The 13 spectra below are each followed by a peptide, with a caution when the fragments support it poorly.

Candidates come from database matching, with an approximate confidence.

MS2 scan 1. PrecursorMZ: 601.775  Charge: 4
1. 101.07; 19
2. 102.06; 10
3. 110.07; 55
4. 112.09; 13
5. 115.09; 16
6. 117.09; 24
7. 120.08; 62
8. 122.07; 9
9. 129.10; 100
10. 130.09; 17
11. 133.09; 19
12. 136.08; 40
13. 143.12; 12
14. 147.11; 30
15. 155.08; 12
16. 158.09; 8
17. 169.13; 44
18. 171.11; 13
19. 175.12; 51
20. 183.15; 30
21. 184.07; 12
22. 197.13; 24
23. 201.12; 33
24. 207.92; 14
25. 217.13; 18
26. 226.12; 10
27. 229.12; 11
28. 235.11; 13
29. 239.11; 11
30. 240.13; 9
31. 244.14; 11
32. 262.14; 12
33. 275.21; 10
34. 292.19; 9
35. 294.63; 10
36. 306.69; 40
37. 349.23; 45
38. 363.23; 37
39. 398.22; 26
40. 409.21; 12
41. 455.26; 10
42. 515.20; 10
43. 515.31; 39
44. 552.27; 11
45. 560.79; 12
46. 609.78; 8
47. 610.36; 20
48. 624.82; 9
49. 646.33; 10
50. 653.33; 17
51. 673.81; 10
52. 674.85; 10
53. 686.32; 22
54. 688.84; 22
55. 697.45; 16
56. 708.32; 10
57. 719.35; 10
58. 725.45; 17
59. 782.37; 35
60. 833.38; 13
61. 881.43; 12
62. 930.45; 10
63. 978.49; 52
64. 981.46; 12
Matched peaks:
mz,ion
147.11,y1
262.14,y2
409.21,y3
686.32,y6
833.38,y7
930.45,y8
244.14,b2
609.78,b10²⁺
673.81,b11²⁺
129.10,y1-H2O
130.09,y1-NH3
881.43,y16-NH3²⁺
560.79,b10-H3PO4²⁺
624.82,b11-H3PO4²⁺
688.84,b13-H3PO4²⁺
226.12,int(AGP)
101.07,immonium Q
112.09,immonium R-NH3
120.08,immonium F
136.08,immonium Y
Assignment: RSSS[+79.9663]QPNRPQQAGPFGGYFDK
Confidence: toss-up, 55%
Other candidates: RSS[+79.9663]SQPNRPQQAGPFGGYFDK, long shot, 25%; RS[+79.9663]SSQPNRPQQAGPFGGYFDK, long shot, 5%
The peaks do not settle the modification site.

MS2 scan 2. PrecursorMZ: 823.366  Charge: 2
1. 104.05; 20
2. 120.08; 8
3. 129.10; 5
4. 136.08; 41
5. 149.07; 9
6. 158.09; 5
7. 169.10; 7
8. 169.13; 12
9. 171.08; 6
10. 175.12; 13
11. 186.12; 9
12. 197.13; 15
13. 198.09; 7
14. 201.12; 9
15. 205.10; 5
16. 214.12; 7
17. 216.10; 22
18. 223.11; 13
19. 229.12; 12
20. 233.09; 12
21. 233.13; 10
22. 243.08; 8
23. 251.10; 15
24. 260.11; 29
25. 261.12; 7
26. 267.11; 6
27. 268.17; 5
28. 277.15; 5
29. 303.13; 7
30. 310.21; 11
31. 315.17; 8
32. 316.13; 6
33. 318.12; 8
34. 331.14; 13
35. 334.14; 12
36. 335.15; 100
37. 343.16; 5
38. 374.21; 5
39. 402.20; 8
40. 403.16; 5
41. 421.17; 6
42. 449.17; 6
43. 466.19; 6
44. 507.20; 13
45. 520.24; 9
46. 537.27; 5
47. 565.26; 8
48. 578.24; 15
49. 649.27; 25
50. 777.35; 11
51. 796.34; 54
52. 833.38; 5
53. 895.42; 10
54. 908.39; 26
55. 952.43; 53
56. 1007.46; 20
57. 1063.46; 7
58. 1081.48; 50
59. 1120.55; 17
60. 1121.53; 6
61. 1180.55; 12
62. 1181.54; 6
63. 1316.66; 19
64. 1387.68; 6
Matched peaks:
mz,ion
175.12,y1
335.15,y2
507.20,y4
578.24,y5
649.27,y6
796.34,y7
895.42,y8
952.43,y9
1081.48,y10
1180.55,y11
251.10,b2
466.19,b4
565.26,b5
158.09,y1-NH3
318.12,y2-NH3
1063.46,y10-H2O
233.09,b2-H2O
334.14,b3-H2O
449.17,b4-NH3
1121.53,b11-H2O
223.11,a2
537.27,a5
186.12,int(NV-CO)
198.09,int(TN-H2O)
201.12,int(VE-CO)
214.12,int(NV)
216.10,int(TN)
229.12,int(VE)
303.13,int(STN)
315.17,int(TNV)
343.16,int(NVE)
402.20,int(STNV)
120.08,immonium F
136.08,immonium Y
Assignment: YSTNVEGVFAAGDC[+57.0215]R
Confidence: near certain, 99%

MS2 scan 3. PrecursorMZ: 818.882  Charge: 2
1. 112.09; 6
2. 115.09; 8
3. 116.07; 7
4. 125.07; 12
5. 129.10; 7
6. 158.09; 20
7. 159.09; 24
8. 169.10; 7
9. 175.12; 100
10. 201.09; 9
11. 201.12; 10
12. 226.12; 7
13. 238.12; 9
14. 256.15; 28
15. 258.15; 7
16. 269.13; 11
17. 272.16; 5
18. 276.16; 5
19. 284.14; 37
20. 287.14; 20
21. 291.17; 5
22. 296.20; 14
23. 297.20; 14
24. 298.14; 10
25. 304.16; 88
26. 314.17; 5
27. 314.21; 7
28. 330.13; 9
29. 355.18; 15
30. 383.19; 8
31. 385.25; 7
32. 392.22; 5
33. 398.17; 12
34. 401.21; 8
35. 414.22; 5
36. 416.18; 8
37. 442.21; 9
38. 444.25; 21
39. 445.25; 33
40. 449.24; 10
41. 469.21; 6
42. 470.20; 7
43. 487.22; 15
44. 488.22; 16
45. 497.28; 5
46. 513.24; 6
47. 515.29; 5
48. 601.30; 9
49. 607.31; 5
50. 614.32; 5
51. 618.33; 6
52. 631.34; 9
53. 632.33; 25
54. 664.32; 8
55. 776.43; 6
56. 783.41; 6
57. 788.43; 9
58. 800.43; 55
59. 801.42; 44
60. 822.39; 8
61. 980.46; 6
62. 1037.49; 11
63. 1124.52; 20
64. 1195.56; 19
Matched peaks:
mz,ion
291.17,y3
392.22,y4
449.24,y5
607.31,y7
664.32,y8
383.19,y9²⁺
822.39,y10
980.46,y12
1037.49,y13
1124.52,y14
1195.56,y15
442.21,b4
513.24,b5
129.10,y1-H2O
238.12,b3-H2O
414.22,a4
159.09,immonium W
Assignment: ASPWASGGTGTGSAGTSGK
Confidence: near certain, 99%

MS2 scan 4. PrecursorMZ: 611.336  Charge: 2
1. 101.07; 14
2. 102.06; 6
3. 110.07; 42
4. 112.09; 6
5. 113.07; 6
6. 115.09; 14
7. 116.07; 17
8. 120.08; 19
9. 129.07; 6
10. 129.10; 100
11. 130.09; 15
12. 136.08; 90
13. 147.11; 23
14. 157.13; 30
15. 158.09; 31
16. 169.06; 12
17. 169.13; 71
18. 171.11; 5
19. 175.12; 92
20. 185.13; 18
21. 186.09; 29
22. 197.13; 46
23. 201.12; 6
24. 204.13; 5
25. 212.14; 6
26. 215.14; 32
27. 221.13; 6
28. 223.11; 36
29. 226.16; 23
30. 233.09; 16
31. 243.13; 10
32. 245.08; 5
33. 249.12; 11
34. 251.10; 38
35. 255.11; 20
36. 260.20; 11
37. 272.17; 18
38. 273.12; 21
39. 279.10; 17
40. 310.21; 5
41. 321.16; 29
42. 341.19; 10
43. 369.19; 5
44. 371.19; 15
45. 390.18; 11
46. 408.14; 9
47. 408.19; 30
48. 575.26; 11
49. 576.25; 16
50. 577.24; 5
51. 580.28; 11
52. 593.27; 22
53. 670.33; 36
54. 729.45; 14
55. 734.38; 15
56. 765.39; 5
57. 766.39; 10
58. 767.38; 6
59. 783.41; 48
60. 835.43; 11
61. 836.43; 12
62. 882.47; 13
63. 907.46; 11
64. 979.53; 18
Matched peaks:
mz,ion
147.11,y1
204.13,y2
341.19,y3
670.33,y7
783.41,y8
882.47,y9
979.53,y10
243.13,b2
129.10,y1-H2O
130.09,y1-NH3
765.39,y8-H2O
766.39,y8-NH3
102.06,a1
215.14,a2
255.11,int(TGN-H2O)
273.12,int(TGN)
310.21,int(LPV)
110.07,immonium H
Assignment: ELPVLGTGNHGK
Confidence: near certain, 99%

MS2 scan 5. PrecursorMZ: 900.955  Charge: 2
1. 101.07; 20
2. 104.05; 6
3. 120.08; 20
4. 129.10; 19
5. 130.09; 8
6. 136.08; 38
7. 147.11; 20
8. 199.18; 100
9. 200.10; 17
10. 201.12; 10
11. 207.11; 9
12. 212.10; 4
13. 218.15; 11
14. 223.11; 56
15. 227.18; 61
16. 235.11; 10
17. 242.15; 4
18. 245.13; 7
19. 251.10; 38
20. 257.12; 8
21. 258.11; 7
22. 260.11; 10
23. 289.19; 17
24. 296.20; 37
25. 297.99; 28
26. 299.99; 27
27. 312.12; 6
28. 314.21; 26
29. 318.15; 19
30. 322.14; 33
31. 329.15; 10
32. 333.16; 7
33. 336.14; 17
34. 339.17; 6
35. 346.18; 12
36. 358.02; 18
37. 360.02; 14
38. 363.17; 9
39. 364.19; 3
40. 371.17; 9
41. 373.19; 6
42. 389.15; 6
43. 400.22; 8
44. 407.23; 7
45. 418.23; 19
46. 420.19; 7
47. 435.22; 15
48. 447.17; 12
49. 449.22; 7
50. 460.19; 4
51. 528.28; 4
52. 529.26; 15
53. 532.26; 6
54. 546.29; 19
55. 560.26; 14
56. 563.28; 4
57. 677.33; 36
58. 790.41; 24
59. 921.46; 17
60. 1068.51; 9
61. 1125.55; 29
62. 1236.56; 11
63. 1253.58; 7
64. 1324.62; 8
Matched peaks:
mz,ion
147.11,y1
218.15,y2
289.19,y3
418.23,y4
546.29,y5
677.33,y6
790.41,y7
921.46,y8
1068.51,y9
1125.55,y10
563.28,y10²⁺
227.18,b2
314.21,b3
129.10,y1-H2O
130.09,y1-NH3
201.12,y2-NH3
400.22,y4-H2O
528.28,y5-H2O
529.26,y5-NH3
1236.56,y11-NH3
296.20,b3-H2O
199.18,a2
200.10,int(AQ)
207.11,int(YA-CO)
223.11,int(SY-CO)
235.11,int(YA)
245.13,int(ML)
251.10,int(SY)
257.12,int(AQG)
258.11,int(QE)
260.11,int(MQ)
322.14,int(SYA)
329.15,int(QEA)
333.16,int(QGF)
336.14,int(GFM)
346.18,int(ISY-H2O)
363.17,int(YAQ)
364.19,int(ISY)
373.19,int(LMQ)
389.15,int(MQE)
420.19,int(YAQG)
435.22,int(ISYA)
449.22,int(GFML)
460.19,int(MQEA)
101.07,immonium Q
104.05,immonium M
120.08,immonium F
136.08,immonium Y
Assignment: IISYAQGFMLMQEAAK
Confidence: near certain, 99%

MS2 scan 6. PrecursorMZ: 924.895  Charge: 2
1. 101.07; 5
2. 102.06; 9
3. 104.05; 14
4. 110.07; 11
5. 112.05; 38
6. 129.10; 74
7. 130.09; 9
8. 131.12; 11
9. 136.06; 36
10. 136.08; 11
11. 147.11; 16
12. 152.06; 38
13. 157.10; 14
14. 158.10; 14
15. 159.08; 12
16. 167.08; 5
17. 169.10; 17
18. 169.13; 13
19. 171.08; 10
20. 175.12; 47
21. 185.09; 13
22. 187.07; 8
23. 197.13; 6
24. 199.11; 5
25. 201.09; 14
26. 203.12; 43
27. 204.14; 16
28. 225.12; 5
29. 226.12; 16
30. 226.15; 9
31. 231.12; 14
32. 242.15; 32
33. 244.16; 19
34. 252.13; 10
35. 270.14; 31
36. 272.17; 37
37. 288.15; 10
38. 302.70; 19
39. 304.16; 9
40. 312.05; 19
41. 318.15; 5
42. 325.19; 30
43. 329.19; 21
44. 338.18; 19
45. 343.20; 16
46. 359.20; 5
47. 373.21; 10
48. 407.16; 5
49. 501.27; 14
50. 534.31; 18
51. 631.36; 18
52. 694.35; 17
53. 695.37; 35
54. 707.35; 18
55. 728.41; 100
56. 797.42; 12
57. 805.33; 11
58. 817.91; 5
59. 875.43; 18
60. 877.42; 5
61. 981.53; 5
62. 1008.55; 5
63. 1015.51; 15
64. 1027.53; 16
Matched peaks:
mz,ion
175.12,y1
338.18,y2
534.31,y4
631.36,y5
728.41,y6
231.12,b2
318.15,b3
797.42,y7-H3PO4
1027.53,y9-H3PO4
203.12,a2
270.14,int(VST-H2O)
288.15,int(VST)
407.16,int(TGTM[+15.9949])
102.06,immonium E
104.05,immonium M
136.08,immonium Y
Assignment: MVSTGTM[+15.9949]TES[+79.9663]PPPVYR
Confidence: very likely, 95%

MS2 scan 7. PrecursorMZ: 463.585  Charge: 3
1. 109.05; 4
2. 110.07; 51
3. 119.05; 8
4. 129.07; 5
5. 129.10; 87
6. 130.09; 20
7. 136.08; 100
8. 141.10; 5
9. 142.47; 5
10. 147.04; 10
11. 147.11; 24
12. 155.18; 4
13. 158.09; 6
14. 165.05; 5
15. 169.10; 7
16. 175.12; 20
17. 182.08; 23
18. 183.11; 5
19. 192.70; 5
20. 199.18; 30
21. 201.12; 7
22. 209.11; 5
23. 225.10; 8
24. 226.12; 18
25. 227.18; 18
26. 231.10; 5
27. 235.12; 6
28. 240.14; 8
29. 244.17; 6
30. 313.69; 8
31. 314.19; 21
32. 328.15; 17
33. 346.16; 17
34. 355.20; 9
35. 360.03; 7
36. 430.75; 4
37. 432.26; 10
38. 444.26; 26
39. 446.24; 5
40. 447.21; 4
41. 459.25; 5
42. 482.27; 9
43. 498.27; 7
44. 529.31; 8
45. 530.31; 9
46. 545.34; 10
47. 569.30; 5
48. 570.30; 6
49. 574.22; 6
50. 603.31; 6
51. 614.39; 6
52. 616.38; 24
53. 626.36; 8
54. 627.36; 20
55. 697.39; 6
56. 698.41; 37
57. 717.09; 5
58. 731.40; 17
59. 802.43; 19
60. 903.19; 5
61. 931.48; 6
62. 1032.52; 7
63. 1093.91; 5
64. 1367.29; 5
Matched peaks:
mz,ion
147.11,y1
432.26,y3
545.34,y4
616.38,y5
731.40,y6
802.43,y7
931.48,y8
1032.52,y9
129.10,y1-H2O
130.09,y1-NH3
569.30,b5-H2O
201.12,a2
Assignment: LDKTEADAIREK
Confidence: near certain, 99%

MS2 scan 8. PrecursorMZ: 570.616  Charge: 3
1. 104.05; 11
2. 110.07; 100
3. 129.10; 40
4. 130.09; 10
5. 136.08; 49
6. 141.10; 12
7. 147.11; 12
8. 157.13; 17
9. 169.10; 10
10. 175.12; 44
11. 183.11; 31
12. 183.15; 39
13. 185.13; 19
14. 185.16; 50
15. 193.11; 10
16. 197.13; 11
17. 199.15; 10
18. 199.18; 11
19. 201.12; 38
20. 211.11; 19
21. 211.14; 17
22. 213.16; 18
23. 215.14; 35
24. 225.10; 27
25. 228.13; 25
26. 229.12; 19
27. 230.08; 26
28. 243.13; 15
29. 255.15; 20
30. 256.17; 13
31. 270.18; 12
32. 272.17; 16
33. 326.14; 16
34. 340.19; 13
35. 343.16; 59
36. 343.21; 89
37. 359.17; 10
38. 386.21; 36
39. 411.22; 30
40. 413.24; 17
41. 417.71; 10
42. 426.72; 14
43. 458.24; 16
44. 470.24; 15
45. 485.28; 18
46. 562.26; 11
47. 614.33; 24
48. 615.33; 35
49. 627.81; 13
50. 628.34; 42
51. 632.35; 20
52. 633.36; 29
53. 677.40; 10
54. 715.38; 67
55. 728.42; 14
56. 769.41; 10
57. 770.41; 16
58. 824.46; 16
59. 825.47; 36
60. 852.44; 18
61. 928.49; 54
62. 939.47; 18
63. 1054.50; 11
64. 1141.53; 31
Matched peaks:
mz,ion
175.12,y1
272.17,y2
343.21,y3
458.24,y4
628.34,y6
715.38,y7
852.44,y8
426.72,y8²⁺
939.47,y9
470.24,y9²⁺
1054.50,y10
1141.53,y11
627.81,y12²⁺
228.13,b2
343.16,b3
255.15,y2-NH3
417.71,y8-H2O²⁺
562.26,y11-H2O²⁺
211.11,b2-NH3
326.14,b3-NH3
141.10,int(AP-CO)
169.10,int(AP)
183.11,int(LS-H2O)
201.12,int(LS)
225.10,int(SH)
230.08,int(ND)
110.07,immonium H
Assignment: LNDLLSDSHSGIDAPR
Confidence: very likely, 90%

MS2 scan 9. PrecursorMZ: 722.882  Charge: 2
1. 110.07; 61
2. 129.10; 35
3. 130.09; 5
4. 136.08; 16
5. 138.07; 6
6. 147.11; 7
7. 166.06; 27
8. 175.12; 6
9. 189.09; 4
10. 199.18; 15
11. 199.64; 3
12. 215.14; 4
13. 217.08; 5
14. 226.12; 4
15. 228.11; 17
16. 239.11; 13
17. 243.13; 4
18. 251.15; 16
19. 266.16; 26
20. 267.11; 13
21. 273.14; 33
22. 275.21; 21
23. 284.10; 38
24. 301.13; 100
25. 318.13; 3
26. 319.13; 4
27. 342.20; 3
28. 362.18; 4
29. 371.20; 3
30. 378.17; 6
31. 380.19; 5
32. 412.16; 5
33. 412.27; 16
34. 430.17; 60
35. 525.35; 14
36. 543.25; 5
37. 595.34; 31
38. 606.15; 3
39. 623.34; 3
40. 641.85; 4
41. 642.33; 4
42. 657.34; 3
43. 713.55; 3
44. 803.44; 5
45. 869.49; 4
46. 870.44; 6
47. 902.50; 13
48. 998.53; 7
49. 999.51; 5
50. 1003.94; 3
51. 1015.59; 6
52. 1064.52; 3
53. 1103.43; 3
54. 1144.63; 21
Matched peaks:
mz,ion
147.11,y1
275.21,y2
412.27,y3
525.35,y4
803.44,y6
902.50,y7
1015.59,y8
1144.63,y9
301.13,b2
430.17,b3
543.25,b4
642.33,b5
129.10,y1-H2O
130.09,y1-NH3
623.34,y5-NH3
412.16,b3-H2O
273.14,a2
215.14,int(EI-CO)
239.11,int(HE-CO)
243.13,int(EI)
251.15,int(LH)
266.16,int(HK)
267.11,int(HE)
342.20,int(EIV)
362.18,int(HEI-H2O)
378.17,int(VYD)
380.19,int(HEI)
110.07,immonium H
136.08,immonium Y
Assignment: YHEIVYDLHKK
Confidence: near certain, 99%

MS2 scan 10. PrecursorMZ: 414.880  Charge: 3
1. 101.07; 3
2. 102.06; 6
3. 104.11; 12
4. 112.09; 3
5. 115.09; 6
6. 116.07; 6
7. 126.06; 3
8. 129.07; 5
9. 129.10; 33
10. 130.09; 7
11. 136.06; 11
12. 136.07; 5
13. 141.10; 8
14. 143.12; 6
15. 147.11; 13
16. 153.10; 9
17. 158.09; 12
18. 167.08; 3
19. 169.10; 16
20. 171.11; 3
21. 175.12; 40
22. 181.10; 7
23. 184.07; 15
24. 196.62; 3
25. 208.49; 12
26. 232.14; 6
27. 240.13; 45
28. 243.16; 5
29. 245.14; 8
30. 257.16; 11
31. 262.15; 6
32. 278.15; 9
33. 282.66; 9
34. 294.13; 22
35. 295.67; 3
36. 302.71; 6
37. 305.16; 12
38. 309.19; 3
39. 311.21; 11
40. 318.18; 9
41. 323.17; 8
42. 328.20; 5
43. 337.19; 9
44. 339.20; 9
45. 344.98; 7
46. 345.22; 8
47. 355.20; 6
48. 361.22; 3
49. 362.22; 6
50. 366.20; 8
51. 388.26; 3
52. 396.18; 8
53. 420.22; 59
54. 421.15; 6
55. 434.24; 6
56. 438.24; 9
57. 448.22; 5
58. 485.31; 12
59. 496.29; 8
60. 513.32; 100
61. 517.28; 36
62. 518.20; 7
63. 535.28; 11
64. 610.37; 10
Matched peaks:
mz,ion
175.12,y1
345.22,y3
513.32,y5
257.16,y5²⁺
610.37,y6
158.09,y1-NH3
328.20,y3-NH3
496.29,y5-NH3
240.13,b2-H2O
421.15,b3-H2O
438.24,b4-H3PO4
518.20,b4-H2O
535.28,b5-H3PO4
102.06,a1
337.19,int(PPAA)
339.20,int(PAAV)
434.24,int(PPPAA)
112.09,immonium R-NH3
Assignment: EKT[+79.9663]PPPPAAVR
Confidence: near certain, 99%

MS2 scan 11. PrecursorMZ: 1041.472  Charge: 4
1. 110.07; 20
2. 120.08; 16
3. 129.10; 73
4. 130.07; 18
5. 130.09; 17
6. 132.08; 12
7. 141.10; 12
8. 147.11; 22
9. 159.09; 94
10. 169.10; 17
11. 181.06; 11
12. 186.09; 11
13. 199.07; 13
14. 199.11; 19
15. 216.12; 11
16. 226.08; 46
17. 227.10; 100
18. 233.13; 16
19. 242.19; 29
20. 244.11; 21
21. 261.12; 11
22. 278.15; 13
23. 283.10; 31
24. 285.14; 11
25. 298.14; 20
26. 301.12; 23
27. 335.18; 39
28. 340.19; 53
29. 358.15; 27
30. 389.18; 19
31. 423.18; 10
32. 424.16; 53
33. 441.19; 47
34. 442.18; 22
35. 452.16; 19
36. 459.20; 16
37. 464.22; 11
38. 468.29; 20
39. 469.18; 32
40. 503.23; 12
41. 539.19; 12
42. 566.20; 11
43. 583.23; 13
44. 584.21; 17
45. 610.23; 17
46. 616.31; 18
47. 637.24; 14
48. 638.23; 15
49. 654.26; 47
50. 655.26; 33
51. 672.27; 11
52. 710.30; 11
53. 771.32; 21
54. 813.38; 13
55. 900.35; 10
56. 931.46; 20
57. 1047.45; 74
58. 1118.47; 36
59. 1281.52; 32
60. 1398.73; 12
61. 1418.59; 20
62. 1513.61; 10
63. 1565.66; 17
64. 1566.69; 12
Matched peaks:
mz,ion
147.11,y1
278.15,y2
335.18,y3
464.22,y4
771.32,y6
900.35,y7
1118.47,y9
1281.52,y10
1418.59,y11
1565.66,y12
1047.45,y17²⁺
301.12,b3
672.27,b6
129.10,y1-H2O
130.09,y1-NH3
261.12,y2-NH3
442.18,y7-NH3²⁺
226.08,b2-H2O
283.10,b3-H2O
469.18,b4-H2O
583.23,b5-H2O
584.21,b5-NH3
654.26,b6-H2O
655.26,b6-NH3
141.10,int(AP-CO)
169.10,int(AP)
186.09,int(NA)
199.11,int(PE-CO)
227.10,int(PE)
242.19,int(IK)
244.11,int(GW)
298.14,int(APE)
340.19,int(PEI)
358.15,int(NGW)
389.18,int(PYQ)
468.29,int(PEIK)
503.23,int(PYQN)
616.31,int(PYQNL)
110.07,immonium H
120.08,immonium F
159.09,immonium W
Assignment: ENGWNAPEIKPYQNLSLDPATC[+57.0215]VFHYAFEC[+57.0215]FEGMK
Confidence: very likely, 90%

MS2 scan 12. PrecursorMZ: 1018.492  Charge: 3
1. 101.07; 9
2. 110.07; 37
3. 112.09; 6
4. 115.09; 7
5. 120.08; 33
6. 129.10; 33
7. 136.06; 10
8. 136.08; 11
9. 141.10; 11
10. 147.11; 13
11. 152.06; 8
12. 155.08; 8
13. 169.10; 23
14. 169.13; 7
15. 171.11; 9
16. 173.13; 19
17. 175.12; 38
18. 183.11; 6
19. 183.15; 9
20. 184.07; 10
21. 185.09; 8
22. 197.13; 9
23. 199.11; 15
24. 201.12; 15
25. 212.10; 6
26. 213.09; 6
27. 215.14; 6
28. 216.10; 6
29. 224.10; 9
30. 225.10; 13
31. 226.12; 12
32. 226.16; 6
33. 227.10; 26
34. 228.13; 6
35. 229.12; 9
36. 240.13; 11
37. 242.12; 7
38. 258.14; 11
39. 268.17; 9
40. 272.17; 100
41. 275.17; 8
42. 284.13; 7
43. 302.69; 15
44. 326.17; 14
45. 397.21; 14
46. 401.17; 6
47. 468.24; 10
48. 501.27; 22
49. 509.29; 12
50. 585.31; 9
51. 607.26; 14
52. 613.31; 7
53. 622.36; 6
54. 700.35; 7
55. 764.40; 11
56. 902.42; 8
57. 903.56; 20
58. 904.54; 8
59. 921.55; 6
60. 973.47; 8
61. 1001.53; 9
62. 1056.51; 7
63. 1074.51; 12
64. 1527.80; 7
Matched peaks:
mz,ion
175.12,y1
272.17,y2
607.26,y5
1001.53,y9
501.27,y9²⁺
201.12,b2
258.14,b3
613.31,b6
700.35,b7
902.42,b9
973.47,b10
1074.51,b11
509.29,y5-H3PO4
622.36,y6-H3PO4
903.56,y9-H3PO4
1527.80,y15-H3PO4
764.40,y15-H3PO4²⁺
183.11,b2-H2O
240.13,b3-H2O
1056.51,b11-H2O
173.13,a2
585.31,a6
141.10,int(PA-CO)
155.08,int(PG)
169.10,int(PA)
171.11,int(TP-CO)
185.09,int(SP)
199.11,int(TP)
216.10,int(SGA)
224.10,int(PGS-H2O)
225.10,int(HS)
242.12,int(PGS)
268.17,int(LPG)
110.07,immonium H
112.09,immonium R-NH3
120.08,immonium F
Assignment: LSGAFHSMAATPGSIPTSDHSPAILPGT[+79.9663]PR
Confidence: very likely, 90%

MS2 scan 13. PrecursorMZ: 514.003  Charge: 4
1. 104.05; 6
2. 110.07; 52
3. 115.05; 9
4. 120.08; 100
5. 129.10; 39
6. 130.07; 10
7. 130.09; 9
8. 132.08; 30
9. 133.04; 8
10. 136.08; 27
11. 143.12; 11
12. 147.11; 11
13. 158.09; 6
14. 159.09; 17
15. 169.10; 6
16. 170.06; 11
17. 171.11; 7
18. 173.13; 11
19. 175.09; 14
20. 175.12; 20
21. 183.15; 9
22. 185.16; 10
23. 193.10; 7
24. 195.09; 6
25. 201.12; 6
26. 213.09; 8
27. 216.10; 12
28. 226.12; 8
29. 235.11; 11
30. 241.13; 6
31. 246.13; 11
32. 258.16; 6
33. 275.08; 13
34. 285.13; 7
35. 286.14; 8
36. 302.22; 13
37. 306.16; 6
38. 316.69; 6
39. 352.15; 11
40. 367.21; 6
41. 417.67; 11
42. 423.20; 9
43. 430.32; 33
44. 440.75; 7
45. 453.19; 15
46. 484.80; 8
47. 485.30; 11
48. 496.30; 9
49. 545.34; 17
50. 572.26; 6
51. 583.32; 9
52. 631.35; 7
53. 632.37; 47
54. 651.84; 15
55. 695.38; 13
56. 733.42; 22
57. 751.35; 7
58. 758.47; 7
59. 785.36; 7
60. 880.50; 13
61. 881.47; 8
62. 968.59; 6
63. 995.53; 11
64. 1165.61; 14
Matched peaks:
mz,ion
147.11,y1
572.26,b4
352.15,b5²⁺
235.11,b5³⁺
417.67,b6²⁺
453.19,b7²⁺
129.10,y1-H2O
130.09,y1-NH3
104.05,immonium M
110.07,immonium H
136.08,immonium Y
Assignment: RYHDMMAANVLSTVDAMK
Confidence: very likely, 90%

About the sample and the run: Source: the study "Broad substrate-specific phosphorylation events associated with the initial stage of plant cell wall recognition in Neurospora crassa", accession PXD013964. Sample source (organism): Neurospora crassa. Proteolytic enzyme: trypsin. Acquired on Q Exactive.